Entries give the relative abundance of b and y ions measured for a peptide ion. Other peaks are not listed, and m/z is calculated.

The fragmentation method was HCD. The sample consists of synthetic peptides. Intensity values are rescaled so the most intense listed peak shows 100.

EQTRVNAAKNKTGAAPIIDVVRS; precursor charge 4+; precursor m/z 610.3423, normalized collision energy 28
106.0499=9.8 = y1
258.1085=1.8 = b2
262.1510=1.9 = y2
288.1610=0.9 = y5 2+
344.7030=9.8 = y6 2+
361.2194=11.4 = y3
400.2065=2.0 = b7 2+
449.7715=44.0 = y8 2+
460.2878=22.4 = y4
485.2900=2.6 = y9 2+
514.2778=4.6 = b15 3+
546.6288=21.1 = b16 3+
556.7940=1.4 = b10 2+
575.3148=100.0 = y5
584.3235=27.5 = b17 3+
620.8415=1.8 = b11 2+
622.0181=6.7 = b18 3+
660.3605=11.6 = b19 3+
688.3988=68.6 = y6
693.3833=1.2 = b20 3+
726.4061=3.4 = b21 3+
727.7536=2.4 = y21 3+
735.3946=8.8 = b14 2+
770.4398=3.5 = y22 3+
770.9131=59.2 = b15 2+
784.9596=2.2 = y15 2+
799.4057=1.9 = b7
801.4828=13.4 = y7
819.4395=1.9 = b16 2+
870.4428=3.5 = b8
875.9816=39.9 = b17 2+
898.5356=13.5 = y8
990.0370=2.1 = b19 2+
998.5378=1.6 = b9

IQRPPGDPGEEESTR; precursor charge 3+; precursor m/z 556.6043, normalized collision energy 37
175.1190=13.8 = y1
242.1499=5.9 = b2
276.1666=5.8 = y2
363.1987=27.1 = y3
382.7061=5.2 = b7 2+
398.2510=27.8 = b3
452.7040=30.2 = y8 2+
459.7432=1.9 = b9 2+
492.2412=30.4 = y4
524.2645=6.3 = b10 2+
621.2839=49.8 = y5
635.7809=6.1 = y12 2+
649.3780=8.0 = b6
713.8315=31.9 = y13 2+
750.3264=28.9 = y6
764.4050=100.0 = b7
777.8608=25.3 = y14 2+
807.3479=73.7 = y7
904.4007=76.0 = y8
918.4792=9.8 = b9
1047.5217=1.7 = b10
1270.5546=5.9 = y12

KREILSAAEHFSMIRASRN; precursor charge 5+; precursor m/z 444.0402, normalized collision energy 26
133.0608=5.1 = y1
207.6266=1.4 = b3 2+
264.1686=4.4 = b4 2+
320.7107=6.2 = b5 2+
364.2267=1.8 = b6 2+
379.2121=7.1 = b10 3+
399.7452=2.0 = b7 2+
406.8769=9.7 = y10 3+
414.2459=3.7 = b3
424.2320=2.5 = y7 2+
428.2349=3.2 = b11 3+
435.2638=2.1 = b8 2+
447.2310=1.6 = y4
449.8911=3.0 = y11 3+
457.2456=3.4 = b12 3+
467.7480=24.2 = y8 2+
473.5701=18.3 = y12 3+
497.2491=24.3 = y13 3+
499.7851=7.7 = b9 2+
526.2598=100.0 = y14 3+
527.3300=4.4 = b4
541.2822=37.4 = y9 2+
563.9545=14.5 = y15 3+
568.3146=5.2 = b10 2+
609.8116=14.1 = y10 2+
674.3329=6.6 = y11 2+
709.8515=9.9 = y12 2+
788.8861=3.7 = y14 2+

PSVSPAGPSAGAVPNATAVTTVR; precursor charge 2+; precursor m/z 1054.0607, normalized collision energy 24
175.1190=4.6 = y1
284.1605=1.9 = b3
371.1925=8.4 = b4
476.2827=7.6 = y4
539.2824=6.3 = b6
575.3511=1.9 = y5
596.3038=10.5 = b7
646.3882=2.4 = y6
780.3887=2.3 = b9
784.9232=2.5 = y17 2+
851.4258=12.1 = b10
868.9681=100.0 = y19 2+
908.4472=1.5 = b11
912.4841=37.9 = y20 2+
962.0184=8.5 = y21 2+
979.4843=7.3 = b12
1029.5687=64.3 = y10
1078.5527=37.8 = b13
1128.6372=11.8 = y11
1199.6743=2.7 = y12
1256.6957=24.5 = y13
1327.7328=7.2 = y14
1511.8176=23.1 = y16
1568.8391=13.9 = y17
1631.8387=2.0 = b19
1639.8762=4.4 = y18
1736.9290=11.1 = y19
1933.0026=1.9 = b22

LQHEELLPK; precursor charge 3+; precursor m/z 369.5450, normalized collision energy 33
147.1128=30.9 = y1
242.1499=2.8 = b2
244.1656=100.0 = y2
357.2496=10.0 = y3
379.2088=9.2 = b3
433.2425=7.0 = y7 2+
470.3337=3.6 = y4
508.2514=4.3 = b4
637.2940=18.7 = b5
728.4189=6.9 = y6
750.3781=9.9 = b6

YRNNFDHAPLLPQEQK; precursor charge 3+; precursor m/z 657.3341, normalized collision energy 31
147.1128=10.3 = y1
275.1714=7.3 = y2
315.1663=2.4 = y5 2+
320.1717=1.9 = b2
404.2140=6.1 = y3
405.6801=4.8 = b6 2+
434.2146=1.2 = b3
474.2096=100.0 = b7 2+
476.7767=15.9 = y8 2+
509.7281=52.8 = b8 2+
512.2953=1.5 = y9 2+
532.2725=3.0 = y4
548.2576=3.7 = b4
558.2545=11.8 = b9 2+
580.8248=1.0 = y10 2+
614.7965=21.3 = b10 2+
629.3253=95.6 = y5
671.3386=12.5 = b11 2+
695.3260=3.3 = b5
719.8649=0.9 = b12 2+
742.4094=21.1 = y6
783.8942=2.0 = b13 2+
810.3529=77.3 = b6
848.4155=2.6 = b14 2+
855.4935=7.4 = y7
947.4119=11.7 = b7
952.5462=55.4 = y8
1018.4490=22.5 = b8
1023.5833=6.6 = y9
1228.5858=1.1 = b10
1341.6698=4.6 = b11

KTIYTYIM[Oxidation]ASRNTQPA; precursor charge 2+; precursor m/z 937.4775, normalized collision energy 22
187.1077=11.0 = y2
315.1663=1.4 = y3
343.2340=1.7 = b3
506.2973=2.4 = b4
607.3450=2.4 = b5
686.3580=1.8 = y6
770.4083=1.9 = b6
773.3900=1.9 = y7
780.3979=2.7 = b13 2+
822.9061=1.6 = y14 2+
844.4272=100.0 = y8
844.4272=100.0 = b14 2+
883.4924=3.2 = b7
892.9536=4.3 = b15 2+
991.4626=3.6 = y9
1101.5649=1.7 = b9
1104.5466=1.8 = y10
1267.6100=2.2 = y11
1344.6980=1.7 = b11
1368.6576=3.0 = y12
1531.7209=2.1 = y13
1559.7887=2.2 = b13
1745.8527=1.2 = y15

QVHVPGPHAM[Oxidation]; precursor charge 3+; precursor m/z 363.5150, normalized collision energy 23
166.0532=9.3 = y1
232.6344=3.8 = b4 2+
236.1047=3.8 = y4 2+
237.0903=8.5 = y2
309.6715=1.3 = b6 2+
313.1418=93.9 = y6 2+
362.6760=3.0 = y7 2+
365.1932=56.5 = b3
374.1493=4.1 = y3
426.7274=1.9 = b8 2+
431.2054=4.0 = y8 2+
462.2459=2.5 = b9 2+
464.2616=7.3 = b4
471.2020=38.4 = y4
480.7396=3.5 = y9 2+
528.2235=21.5 = y5
625.2762=100.0 = y6
724.3447=5.3 = y7

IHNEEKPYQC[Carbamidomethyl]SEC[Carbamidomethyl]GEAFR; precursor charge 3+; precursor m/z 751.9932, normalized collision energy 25
175.1190=3.2 = y1
251.1503=72.1 = b2
322.1874=1.7 = y2
365.1932=8.4 = b3
370.1632=1.3 = y6 2+
376.1903=0.4 = b6 2+
393.2245=5.8 = y3
478.2005=0.4 = y8 2+
494.2358=5.1 = b4
506.2484=2.5 = b8 2+
522.2671=0.9 = y4
558.2159=2.0 = y9 2+
570.2776=5.5 = b9 2+
579.2885=6.6 = y5
622.2452=3.1 = y10 2+
623.2784=5.2 = b5
650.2930=4.5 = b10 2+
693.8090=3.3 = b11 2+
703.7768=0.6 = y11 2+
739.3192=11.6 = y6
751.3734=5.6 = b6
758.3303=7.3 = b12 2+
816.3507=7.1 = y13 2+
838.3456=2.9 = b13 2+
868.3618=5.3 = y7
880.8720=8.5 = y14 2+
931.3776=2.6 = b15 2+
945.3932=12.2 = y15 2+
955.3938=9.1 = y8
966.8962=1.2 = b16 2+
1002.4147=100.0 = y16 2+
1011.4894=2.0 = b8
1040.4304=0.5 = b17 2+
1070.9442=2.2 = y17 2+
1115.4244=7.6 = y9
1139.5480=1.3 = b9
1243.4830=2.0 = y10
1299.5786=0.4 = b10
1406.5464=0.9 = y11
1503.5991=6.8 = y12

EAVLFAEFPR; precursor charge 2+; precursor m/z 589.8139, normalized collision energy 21
175.1190=1.3 = y1
201.0870=23.4 = b2
272.1717=15.9 = y2
300.1554=43.1 = b3
383.6978=4.2 = y6 2+
413.2395=19.3 = b4
419.2401=21.2 = y3
440.2398=11.9 = y7 2+
489.7740=10.5 = y8 2+
525.2925=0.9 = y9 2+
548.2827=26.5 = y4
560.3079=12.7 = b5
619.3198=82.2 = y5
631.3450=5.8 = b6
760.3876=4.4 = b7
766.3882=100.0 = y6
879.4723=56.2 = y7
907.4560=2.9 = b8
978.5407=10.8 = y8
1049.5779=0.4 = y9

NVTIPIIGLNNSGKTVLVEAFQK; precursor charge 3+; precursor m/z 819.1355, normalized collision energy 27
147.1128=2.6 = y1
214.1186=14.5 = b2
275.1714=1.6 = y2
315.1663=7.8 = b3
428.2504=3.0 = b4
493.2769=2.3 = y4
622.3195=1.7 = y5
721.3879=1.9 = y6
824.4568=1.9 = y15 2+
834.4720=2.5 = y7
852.9676=4.5 = y16 2+
909.5096=4.0 = y17 2+
966.0516=1.9 = y18 2+
1014.5781=100.0 = y19 2+
1034.5880=2.4 = y9
1071.1201=9.0 = y20 2+
1121.6439=23.5 = y21 2+